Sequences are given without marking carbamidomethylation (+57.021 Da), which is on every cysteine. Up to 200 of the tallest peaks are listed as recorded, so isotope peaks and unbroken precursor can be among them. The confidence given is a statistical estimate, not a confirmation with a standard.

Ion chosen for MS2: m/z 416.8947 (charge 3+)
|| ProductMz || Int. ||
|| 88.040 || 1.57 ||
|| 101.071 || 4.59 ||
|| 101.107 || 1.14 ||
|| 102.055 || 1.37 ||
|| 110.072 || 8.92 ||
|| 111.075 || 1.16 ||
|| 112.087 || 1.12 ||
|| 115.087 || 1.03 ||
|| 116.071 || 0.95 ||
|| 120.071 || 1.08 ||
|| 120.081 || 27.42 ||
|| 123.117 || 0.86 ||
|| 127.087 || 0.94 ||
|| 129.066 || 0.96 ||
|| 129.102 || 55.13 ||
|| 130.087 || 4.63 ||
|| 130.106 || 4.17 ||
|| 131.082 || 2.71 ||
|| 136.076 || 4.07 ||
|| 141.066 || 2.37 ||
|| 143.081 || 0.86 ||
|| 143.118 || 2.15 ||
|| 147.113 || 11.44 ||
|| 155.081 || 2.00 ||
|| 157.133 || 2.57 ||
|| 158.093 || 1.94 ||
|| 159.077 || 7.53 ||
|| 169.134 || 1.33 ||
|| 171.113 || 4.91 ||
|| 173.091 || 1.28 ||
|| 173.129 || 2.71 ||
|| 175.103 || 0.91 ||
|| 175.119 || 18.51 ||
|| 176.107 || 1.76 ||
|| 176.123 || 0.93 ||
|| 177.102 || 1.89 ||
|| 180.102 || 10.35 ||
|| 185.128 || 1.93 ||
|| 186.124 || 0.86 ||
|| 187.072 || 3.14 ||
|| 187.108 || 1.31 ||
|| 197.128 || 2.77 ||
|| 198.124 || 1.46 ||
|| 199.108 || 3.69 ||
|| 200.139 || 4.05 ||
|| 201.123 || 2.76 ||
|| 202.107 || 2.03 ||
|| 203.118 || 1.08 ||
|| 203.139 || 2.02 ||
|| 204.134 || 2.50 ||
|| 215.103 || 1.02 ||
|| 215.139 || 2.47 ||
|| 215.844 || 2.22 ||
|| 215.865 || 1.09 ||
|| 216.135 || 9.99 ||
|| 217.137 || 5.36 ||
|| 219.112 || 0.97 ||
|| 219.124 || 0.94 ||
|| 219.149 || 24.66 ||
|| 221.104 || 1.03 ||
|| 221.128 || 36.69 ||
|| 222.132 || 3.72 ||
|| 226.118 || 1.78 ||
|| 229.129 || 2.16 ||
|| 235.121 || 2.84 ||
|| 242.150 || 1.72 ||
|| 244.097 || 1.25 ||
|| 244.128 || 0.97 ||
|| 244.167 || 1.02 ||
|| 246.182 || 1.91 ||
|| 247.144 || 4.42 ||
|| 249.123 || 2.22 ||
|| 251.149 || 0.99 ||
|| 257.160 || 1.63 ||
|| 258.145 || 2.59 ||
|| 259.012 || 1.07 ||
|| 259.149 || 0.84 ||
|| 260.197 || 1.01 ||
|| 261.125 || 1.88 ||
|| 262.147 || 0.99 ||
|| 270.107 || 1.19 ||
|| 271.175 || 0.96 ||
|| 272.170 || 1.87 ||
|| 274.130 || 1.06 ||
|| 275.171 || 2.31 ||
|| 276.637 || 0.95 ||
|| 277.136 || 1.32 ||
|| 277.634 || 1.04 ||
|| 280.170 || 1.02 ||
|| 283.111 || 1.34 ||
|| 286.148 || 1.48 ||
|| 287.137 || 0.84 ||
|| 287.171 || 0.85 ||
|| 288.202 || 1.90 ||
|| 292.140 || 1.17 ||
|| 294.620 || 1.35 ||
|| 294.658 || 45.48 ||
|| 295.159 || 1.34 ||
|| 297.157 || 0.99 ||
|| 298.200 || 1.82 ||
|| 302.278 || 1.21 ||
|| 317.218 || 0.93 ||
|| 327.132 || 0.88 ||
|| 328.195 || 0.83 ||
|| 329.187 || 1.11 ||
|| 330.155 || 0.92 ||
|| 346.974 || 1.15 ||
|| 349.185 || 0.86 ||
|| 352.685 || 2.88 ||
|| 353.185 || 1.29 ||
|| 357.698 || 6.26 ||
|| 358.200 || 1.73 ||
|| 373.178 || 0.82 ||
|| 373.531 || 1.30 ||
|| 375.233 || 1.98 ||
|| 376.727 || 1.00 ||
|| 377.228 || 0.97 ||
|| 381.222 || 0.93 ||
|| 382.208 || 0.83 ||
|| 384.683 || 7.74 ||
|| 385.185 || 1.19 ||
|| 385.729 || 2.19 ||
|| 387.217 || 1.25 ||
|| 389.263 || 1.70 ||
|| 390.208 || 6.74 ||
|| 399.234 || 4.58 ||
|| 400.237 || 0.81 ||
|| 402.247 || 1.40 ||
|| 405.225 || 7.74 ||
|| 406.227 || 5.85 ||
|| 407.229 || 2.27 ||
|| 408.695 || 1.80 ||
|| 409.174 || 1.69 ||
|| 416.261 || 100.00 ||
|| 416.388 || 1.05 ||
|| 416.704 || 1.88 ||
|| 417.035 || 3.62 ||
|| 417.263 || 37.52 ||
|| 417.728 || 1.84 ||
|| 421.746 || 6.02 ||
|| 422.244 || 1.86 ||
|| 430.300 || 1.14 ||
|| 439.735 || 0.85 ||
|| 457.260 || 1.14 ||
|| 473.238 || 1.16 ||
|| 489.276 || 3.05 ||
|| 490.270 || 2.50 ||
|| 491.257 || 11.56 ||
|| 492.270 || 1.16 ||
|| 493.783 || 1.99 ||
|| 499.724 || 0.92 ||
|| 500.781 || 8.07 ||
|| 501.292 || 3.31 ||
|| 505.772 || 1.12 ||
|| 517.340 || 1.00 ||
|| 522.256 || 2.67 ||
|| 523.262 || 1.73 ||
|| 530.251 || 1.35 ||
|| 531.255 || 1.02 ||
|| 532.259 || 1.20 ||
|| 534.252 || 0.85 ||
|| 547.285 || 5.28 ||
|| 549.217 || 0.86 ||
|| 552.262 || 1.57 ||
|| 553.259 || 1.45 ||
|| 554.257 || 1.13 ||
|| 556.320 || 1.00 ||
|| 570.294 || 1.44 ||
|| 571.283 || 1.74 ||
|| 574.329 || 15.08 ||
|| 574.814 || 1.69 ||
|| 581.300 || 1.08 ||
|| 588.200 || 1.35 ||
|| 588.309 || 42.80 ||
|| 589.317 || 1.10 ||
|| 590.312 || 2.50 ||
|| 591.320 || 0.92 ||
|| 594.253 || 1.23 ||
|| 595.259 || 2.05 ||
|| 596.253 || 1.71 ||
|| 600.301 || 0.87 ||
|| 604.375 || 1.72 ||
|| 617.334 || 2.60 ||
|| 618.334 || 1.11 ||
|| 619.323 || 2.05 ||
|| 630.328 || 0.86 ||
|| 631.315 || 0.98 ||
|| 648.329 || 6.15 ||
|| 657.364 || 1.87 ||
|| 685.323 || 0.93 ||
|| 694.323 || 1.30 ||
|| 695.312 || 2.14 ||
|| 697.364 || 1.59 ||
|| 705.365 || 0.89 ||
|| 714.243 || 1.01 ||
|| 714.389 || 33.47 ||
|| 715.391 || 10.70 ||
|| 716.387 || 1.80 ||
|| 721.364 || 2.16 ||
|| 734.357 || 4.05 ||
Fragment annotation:
- y1 +R, 175.119
- y3 +VQ, 402.247
- y4 +S, 489.276
- y5 +Q, 617.334
- y6 +P, 714.389
- y6++, 357.698
- y7++ +K, 421.746
- y8++ +A, 457.260
- y9++ +S, 500.781
- b2 +TF, 249.123
- y1-NH3, 158.093
- y2-NH3, 286.148
- y6-NH3, 697.364
- y6-NH3++, 349.185
- y9-NH3++, 492.270
- a2, 221.128
- internal SAK, 287.171
- immonium Q, 101.071
- immonium K, 101.107
- immonium R-NH3, 112.087
- immonium F, 120.081
- y1 iso1, 176.123
- a2 iso1, 222.132
- y6++ iso1, 358.200
- y7++ iso1, 422.244
- y5 iso1, 618.334
- y6 iso1, 715.391
Sequences that fit:
  TFSAKPQSVQR	0.99
Molecular formula: C54H89N17O17 | Cleavages seen: 8 of 10 | Residues whose order the peaks leave open: T1-F2, V9-Q10
Another precursor seems to contribute: HPGIM[+15.9949]VGM[+15.9949]DQK [z=3] - y1 147.113, b2 235.121, y2 275.171, b3 292.140, b4 405.225, b5 552.262, y5 594.253

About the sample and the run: Peptides were generated by digestion with trypsin. For these measurements the instrument was Q Exactive HF-X and fragmentation was done by HCD.